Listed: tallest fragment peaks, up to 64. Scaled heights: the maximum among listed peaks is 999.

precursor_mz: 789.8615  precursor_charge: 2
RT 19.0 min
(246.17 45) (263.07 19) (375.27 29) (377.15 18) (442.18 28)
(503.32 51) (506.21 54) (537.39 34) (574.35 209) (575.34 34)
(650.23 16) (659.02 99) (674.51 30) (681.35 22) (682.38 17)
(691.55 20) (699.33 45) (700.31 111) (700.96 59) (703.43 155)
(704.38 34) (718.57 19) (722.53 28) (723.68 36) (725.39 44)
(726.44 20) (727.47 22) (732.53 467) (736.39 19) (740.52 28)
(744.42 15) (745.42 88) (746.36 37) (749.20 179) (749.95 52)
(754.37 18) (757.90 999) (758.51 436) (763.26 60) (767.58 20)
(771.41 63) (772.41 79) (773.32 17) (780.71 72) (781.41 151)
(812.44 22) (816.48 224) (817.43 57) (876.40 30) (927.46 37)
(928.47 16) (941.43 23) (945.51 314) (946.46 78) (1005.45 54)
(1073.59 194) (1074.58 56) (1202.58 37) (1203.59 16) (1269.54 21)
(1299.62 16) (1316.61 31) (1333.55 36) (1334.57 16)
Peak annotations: 246.17 y2, 375.27 y3, 503.32 y4, 574.35 y5, 703.43 y6, 816.48 y7, 945.51 y8, 1073.59 y9, 537.39 y9^2, 1202.58 y10, 659.02 y11^2, 732.53 y12^2, 377.15 b3, 506.21 b4, 763.26 b6, 876.40 b7, 1005.45 b8, 1333.55 b11, 927.46 y8-H2O, 745.42 b6-H2O, 575.34 y5 iso1, 704.38 y6 iso1, 817.43 y7 iso1, 946.46 y8 iso1, 1074.58 y9 iso1, 1203.59 y10 iso1, 1334.57 b11 iso1
Hits: {"DM[Oxidation]NEKELEAQEAR": "99%"}
Molecular formula: C62H103N19O27S
Calculated mass: 1577.6992 Da
Cleavages seen: 11 of 12
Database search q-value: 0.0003
Precursor neutral mass: 1577.708 Da
Residues whose order the peaks leave open: A12-R13

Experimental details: Recorded for this sample: run type: standard; material: synthetic tryptic peptide pool. Acquisition details: instrument Orbitrap Fusion ETD, fragmentation CID. Fragment masses are of low resolution, good to about 0.5 m/z. No biological sample was used; the peptides were synthesised.